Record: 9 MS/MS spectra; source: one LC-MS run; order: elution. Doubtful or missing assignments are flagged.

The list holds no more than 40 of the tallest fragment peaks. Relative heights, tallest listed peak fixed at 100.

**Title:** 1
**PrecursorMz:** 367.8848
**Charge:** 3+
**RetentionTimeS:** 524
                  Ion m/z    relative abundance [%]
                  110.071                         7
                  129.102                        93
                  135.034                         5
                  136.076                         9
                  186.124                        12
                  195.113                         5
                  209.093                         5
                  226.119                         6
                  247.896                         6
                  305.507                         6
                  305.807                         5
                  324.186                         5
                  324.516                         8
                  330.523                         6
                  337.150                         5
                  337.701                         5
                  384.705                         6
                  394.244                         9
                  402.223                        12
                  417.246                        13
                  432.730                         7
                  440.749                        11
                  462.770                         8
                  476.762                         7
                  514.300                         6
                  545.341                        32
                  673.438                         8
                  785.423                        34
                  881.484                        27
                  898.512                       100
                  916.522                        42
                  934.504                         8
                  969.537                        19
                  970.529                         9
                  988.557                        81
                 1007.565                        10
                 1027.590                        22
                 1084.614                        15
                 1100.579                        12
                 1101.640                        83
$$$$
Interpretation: GKENKKREL
P(correct): 99%
Modified residues: none | Protein match: EH domain-containing protein 4 (EHD4, Q9H223) | Residues: 326-334 | Order not fixed by the main ion series: G1-K2, R7-L9
Peak labels: {"898.512": "y(7)-H2O", "1101.640": "precursor", "916.522": "y(7)", "545.341": "y(4)", "1027.590": "y(8)-NH3", "417.246": "y(3)", "186.124": "b(2)", "394.244": "y(6)^2", "673.438": "y(5)", "514.300": "y(8)-NH3^2"}

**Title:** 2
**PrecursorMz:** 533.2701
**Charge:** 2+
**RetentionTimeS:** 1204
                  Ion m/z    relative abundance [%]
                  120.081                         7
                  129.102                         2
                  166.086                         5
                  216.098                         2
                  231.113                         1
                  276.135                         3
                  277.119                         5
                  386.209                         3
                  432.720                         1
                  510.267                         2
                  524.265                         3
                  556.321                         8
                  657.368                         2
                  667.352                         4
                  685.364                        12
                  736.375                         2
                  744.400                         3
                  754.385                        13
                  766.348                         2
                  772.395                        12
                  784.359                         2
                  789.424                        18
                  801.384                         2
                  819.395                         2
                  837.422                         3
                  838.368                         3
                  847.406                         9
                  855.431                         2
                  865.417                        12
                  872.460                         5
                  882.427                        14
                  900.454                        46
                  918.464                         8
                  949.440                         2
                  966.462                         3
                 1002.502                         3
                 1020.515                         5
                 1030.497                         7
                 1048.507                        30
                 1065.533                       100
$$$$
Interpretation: VKRGDESQF
P(correct): 99%
Modified residues: none | Protein match: Cilia- and flagella-associated protein 298 (CFAP298, P57076) | Residues: 6-14 | Order not fixed by the main ion series: R3-D5
Peak labels: {"1065.533": "precursor", "900.454": "b(8)", "754.385": "b(7)-H2O", "772.395": "b(7)", "685.364": "b(6)", "556.321": "b(5)", "120.081": "immonium F", "872.460": "a(8)", "166.086": "y(1)", "277.119": "y(2)-NH3", "667.352": "b(6)-H2O", "276.135": "y(2)-H2O", "838.368": "y(7)", "524.265": "precursor-H2O^2", "966.462": "y(8)", "744.400": "a(7)", "949.440": "y(8)-NH3", "657.368": "a(6)"}

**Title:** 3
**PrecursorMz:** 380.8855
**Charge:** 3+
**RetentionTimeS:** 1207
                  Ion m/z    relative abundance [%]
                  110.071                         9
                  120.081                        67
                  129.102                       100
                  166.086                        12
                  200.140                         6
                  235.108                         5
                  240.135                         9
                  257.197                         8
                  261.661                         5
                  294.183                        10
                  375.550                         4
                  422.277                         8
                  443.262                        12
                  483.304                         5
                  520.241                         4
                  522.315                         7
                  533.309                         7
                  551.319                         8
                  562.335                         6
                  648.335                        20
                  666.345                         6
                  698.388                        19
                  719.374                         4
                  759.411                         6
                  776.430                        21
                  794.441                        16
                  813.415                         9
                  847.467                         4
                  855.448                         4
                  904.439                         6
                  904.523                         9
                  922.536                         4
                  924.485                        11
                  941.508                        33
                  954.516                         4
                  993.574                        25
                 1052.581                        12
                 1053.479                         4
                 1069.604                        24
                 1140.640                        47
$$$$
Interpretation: AKKDFEKKF
P(correct): 99%
Modified residues: none | Protein match: Protein mono-ADP-ribosyltransferase PARP3 (PARP3, Q9Y6F1) | Residues: 121-129 | Order not fixed by the main ion series: none
Peak labels: {"120.081": "immonium F", "1140.640": "precursor", "941.508": "y(7)", "1069.604": "y(8)", "698.388": "y(5)", "1052.581": "y(8)-NH3", "166.086": "y(1)", "443.262": "b(4)", "924.485": "y(7)-NH3", "294.183": "y(2)", "813.415": "y(6)", "422.277": "y(3)", "551.319": "y(4)", "257.197": "int KK", "533.309": "y(4)-H2O", "200.140": "b(2)", "520.241": "int KDFE", "719.374": "b(6)", "847.467": "b(7)"}

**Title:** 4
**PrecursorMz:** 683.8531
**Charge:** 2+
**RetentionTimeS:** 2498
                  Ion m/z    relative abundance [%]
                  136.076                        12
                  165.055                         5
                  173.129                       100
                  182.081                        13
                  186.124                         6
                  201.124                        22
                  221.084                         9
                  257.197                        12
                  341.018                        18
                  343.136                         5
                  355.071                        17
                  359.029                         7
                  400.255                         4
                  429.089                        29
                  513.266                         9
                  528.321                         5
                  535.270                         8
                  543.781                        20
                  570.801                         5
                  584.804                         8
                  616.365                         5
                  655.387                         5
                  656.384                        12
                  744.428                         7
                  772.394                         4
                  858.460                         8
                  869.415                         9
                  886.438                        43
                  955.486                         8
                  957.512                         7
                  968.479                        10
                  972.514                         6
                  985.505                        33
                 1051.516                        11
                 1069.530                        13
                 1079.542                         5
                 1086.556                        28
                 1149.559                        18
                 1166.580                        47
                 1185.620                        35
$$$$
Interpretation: TVSSKLQNNNVY
P(correct): 99%
Modified residues: none | Protein match: AP-2 complex subunit beta (AP2B1, P63010) | Residues: 863-874 | Order not fixed by the main ion series: T1-V2, S4-L6
Peak labels: {"173.129": "a(2)", "1166.580": "y(10)", "1185.620": "b(11)", "1086.556": "b(10)", "201.124": "b(2)", "543.781": "b(10)^2", "1149.559": "y(10)-NH3", "182.081": "y(1)", "1069.530": "b(10)-NH3", "136.076": "immonium Y", "955.486": "b(9)-NH3", "858.460": "b(8)", "535.270": "b(10)-NH3^2", "584.804": "b(11)-NH3^2", "744.428": "b(7)", "972.514": "b(9)", "616.365": "b(6)", "1079.542": "y(9)", "343.136": "int NNN"}

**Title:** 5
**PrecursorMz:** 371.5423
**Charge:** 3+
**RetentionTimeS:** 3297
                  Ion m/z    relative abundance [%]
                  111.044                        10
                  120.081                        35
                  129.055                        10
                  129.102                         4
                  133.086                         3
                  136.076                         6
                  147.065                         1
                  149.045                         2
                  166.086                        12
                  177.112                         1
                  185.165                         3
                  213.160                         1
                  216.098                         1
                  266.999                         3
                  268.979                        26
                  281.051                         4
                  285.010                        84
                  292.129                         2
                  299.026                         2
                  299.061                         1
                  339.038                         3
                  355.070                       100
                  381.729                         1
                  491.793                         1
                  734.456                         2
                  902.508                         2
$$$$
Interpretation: KKYQLTNAF
P(correct): 90%
Modified residues: none | Protein match: Lon protease homolog 2, peroxisomal (LONP2, Q86WA8) | Residues: 709-717 | Order not fixed by the main ion series: Y3-T6, N7-A8
Peak labels: {"120.081": "immonium F", "166.086": "y(1)", "136.076": "immonium Y", "129.102": "b(2)^2", "381.729": "b(6)^2"}

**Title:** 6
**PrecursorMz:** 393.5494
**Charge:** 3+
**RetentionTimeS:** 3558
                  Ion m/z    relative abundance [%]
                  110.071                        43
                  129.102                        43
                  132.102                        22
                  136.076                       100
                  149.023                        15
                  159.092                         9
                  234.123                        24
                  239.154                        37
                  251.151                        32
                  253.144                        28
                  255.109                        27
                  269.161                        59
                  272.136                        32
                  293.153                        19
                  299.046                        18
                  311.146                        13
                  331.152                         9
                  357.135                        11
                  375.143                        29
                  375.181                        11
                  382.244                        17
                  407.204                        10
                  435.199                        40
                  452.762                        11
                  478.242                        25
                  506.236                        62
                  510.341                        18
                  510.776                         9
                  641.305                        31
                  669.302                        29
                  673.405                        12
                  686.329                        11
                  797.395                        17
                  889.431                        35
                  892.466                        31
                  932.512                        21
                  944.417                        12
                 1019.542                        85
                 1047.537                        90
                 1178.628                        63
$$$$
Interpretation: DRYAYKIHL
P(correct): 99%
Modified residues: none | Protein match: Peripheral plasma membrane protein CASK (CASK, O14936) | Residues: 280-288 | Order not fixed by the main ion series: D1-R2
Peak labels: {"136.076": "immonium Y", "1047.537": "b(8)", "1019.542": "a(8)", "1178.628": "precursor", "506.236": "b(4)", "269.161": "y(2)", "110.071": "immonium H", "435.199": "b(3)", "272.136": "b(2)", "251.151": "y(2)-H2O", "641.305": "a(5)", "892.466": "b(7)-H2O", "669.302": "b(5)", "255.109": "b(2)-NH3", "478.242": "a(4)", "132.102": "y(1)", "510.341": "y(4)", "382.244": "y(3)", "797.395": "b(6)", "673.405": "y(5)", "407.204": "a(3)"}

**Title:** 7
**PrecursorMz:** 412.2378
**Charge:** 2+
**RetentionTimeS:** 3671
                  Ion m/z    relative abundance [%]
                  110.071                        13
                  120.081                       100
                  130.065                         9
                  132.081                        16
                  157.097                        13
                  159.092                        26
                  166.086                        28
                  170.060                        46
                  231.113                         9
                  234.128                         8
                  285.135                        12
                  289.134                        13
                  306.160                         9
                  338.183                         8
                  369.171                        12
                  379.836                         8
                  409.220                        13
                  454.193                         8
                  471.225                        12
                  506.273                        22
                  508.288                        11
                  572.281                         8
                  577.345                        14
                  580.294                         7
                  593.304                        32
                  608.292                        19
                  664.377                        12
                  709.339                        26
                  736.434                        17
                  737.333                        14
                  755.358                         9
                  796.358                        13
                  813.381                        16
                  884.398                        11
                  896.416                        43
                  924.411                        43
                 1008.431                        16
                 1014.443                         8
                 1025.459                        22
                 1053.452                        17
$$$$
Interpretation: SIAHPSVI
P(correct): 60%
Peak labels: {"593.304": "b(6)", "506.273": "b(5)", "736.434": "y(7)", "409.220": "b(4)", "110.071": "immonium H"}

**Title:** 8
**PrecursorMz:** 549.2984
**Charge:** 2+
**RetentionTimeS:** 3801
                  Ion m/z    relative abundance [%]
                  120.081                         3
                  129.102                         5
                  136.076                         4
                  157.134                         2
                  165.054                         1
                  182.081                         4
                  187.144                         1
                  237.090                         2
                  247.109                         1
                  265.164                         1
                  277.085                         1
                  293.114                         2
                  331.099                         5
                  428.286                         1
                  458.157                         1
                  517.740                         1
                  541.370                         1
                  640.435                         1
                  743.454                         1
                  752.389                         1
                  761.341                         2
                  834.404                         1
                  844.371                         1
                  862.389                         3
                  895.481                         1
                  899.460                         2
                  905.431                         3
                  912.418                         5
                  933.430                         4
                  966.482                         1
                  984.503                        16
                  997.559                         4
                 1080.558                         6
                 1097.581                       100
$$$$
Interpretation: SKIVIVM(+15.99)EY
P(correct): 90%
Modified residues: oxidation on M7 | Protein match: NUAK family SNF1-like kinase 2 (NUAK2, Q9H093) | Residues: 123-131 | Order not fixed by the main ion series: S1-V4, M7-E8
Peak labels: {"1097.581": "precursor", "136.076": "immonium Y", "182.081": "y(1)", "293.114": "y(2)-H2O", "458.157": "y(3)", "640.435": "b(6)", "541.370": "b(5)", "428.286": "b(4)"}

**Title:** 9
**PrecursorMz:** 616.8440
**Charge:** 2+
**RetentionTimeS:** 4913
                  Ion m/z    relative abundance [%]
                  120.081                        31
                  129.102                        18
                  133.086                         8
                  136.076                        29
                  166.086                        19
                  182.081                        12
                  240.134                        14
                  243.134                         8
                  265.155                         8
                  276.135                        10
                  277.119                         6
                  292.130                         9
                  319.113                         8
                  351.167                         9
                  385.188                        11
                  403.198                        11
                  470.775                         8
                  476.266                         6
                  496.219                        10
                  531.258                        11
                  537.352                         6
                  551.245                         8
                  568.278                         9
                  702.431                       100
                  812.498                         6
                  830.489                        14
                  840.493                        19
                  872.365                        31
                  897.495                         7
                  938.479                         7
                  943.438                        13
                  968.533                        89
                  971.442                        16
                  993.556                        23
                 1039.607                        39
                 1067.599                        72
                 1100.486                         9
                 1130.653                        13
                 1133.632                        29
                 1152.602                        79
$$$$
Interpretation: (-17.03)-QKYQPRIAVF
P(correct): 99%
Modified residues: cyclisation to pyroglutamate on the N-terminus | Protein match: G/T mismatch-specific thymine DNA glycosylase (TDG, Q13569) | Residues: 220-229 | Order not fixed by the main ion series: Q1-K2, P5-I7
Peak labels: {"702.431": "y(6)", "968.533": "b(8)", "1067.599": "b(9)", "1039.607": "a(9)", "120.081": "immonium F", "136.076": "immonium Y", "993.556": "y(8)", "166.086": "y(1)", "830.489": "y(7)", "240.134": "b(2)", "403.198": "b(3)", "385.188": "b(3)-H2O", "531.258": "b(4)", "292.130": "int YQ", "265.155": "y(2)", "897.495": "b(7)", "537.352": "int PRIAV"}

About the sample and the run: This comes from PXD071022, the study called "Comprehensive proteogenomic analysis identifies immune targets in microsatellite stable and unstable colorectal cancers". Species: Homo sapiens. The sample: material: primary tumor tissue (colon); clinical group: colorectal adenocarcinoma; extract: HLA class I peptides (W6/32 immunoprecipitation). No protease digestion was performed before the peptides were measured. Spectra from Orbitrap Ascend.